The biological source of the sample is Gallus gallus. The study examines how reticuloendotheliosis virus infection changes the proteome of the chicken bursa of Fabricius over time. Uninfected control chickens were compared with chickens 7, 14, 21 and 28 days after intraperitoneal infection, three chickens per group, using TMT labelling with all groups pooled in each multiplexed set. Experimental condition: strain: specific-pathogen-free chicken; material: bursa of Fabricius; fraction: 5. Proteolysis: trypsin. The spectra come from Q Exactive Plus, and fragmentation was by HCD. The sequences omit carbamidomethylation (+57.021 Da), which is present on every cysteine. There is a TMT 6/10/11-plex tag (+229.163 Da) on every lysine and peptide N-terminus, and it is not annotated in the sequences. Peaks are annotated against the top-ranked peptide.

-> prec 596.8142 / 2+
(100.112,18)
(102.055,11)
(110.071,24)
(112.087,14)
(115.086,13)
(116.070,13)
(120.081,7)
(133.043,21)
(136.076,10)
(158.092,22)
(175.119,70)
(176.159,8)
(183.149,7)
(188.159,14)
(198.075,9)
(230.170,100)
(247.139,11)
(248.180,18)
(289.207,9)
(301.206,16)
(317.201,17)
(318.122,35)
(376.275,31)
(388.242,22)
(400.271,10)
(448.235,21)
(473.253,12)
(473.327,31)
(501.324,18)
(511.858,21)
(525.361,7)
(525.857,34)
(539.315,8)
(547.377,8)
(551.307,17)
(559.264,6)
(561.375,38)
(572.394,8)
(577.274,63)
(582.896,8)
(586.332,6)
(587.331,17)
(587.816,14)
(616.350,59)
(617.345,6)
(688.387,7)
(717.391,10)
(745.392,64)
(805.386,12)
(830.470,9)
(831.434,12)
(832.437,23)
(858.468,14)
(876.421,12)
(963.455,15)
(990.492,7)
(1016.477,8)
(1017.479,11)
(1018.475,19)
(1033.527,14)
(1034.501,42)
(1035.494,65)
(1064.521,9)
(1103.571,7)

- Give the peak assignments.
  175.119 -> y(1) +R, 448.235 -> y(3) +LC, 577.274 -> y(4) +E, 805.386 -> y(6) +ID, 876.421 -> y(7) +A, 317.201 -> b(1) +S, 388.242 -> b(2) +A, 501.324 -> b(3) +I, 616.350 -> b(4) +D, 745.392 -> b(5) +E, 858.468 -> b(6) +L, 158.092 -> y(1)-NH3, 318.122 -> y(2)-NH3, 559.264 -> y(4)-H2O, 289.207 -> a(1), 473.327 -> a(3), 587.816 -> precursor-H2O^2, 102.055 -> immonium E, 112.087 -> immonium R-NH3, 133.043 -> immonium C(cam), 230.170 -> cleaved tag

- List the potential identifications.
    SAIDELCR (firm, 99%)

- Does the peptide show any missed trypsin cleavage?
  No missed cleavages.